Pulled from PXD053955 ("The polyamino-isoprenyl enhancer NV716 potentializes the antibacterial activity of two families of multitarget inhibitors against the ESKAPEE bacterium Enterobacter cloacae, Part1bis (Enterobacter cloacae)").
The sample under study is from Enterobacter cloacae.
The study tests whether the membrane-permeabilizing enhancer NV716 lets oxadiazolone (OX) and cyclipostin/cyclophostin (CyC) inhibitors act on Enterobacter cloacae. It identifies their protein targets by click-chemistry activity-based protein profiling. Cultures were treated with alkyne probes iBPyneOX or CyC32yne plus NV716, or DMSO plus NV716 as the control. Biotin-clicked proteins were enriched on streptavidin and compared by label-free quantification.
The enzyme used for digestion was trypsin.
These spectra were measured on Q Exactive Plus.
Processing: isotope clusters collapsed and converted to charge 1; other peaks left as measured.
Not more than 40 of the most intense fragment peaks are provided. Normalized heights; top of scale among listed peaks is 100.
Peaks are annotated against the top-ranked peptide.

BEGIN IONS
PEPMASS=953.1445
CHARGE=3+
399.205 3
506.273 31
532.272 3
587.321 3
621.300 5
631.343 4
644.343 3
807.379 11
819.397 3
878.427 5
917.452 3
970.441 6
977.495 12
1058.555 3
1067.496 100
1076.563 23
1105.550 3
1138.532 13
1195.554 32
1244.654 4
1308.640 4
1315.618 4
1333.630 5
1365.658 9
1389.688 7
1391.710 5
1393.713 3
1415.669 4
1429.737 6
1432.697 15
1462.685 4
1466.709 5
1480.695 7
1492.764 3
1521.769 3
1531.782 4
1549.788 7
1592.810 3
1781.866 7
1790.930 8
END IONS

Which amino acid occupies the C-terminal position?
R (arginine).

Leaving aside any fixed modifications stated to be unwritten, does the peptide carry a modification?
Yes, the following: deamidation on N5.

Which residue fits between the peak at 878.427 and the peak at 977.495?
Here the gap is 99.068, a match for valine (V) with its residue mass of 99.068.

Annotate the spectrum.
506.27 = y(4), 587.32 = PAFTGL internal, 621.30 = y(5), 807.38 = y(6), 878.43 = b(8), 970.44 = y(7), 977.50 = b(9), 1058.56 = b(10)-H2O, 1067.50 = y(8), 1076.56 = b(10), 1138.53 = y(9), 1195.55 = y(10), 1244.65 = b(12), 1308.64 = y(11), 1365.66 = y(12), 1391.71 = b(13), 1466.71 = y(13), 1492.76 = b(14), 1531.78 = b(15)-H2O, 1549.79 = b(15), 1781.87 = y(16), 1790.93 = b(18)

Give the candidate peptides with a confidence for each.
VKDTN[+0.9840]GVYVVPAFTGLGAPYWDPYAR
Confidence: 90%

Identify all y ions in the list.
y4, y5, y6, y7, y8, y9, y10, y11, y12, y13 and y16.

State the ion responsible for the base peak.
The peak at m/z 1067.496 comes from y(8), that is, the last 8 residues (PYWDPYAR), charge 1+.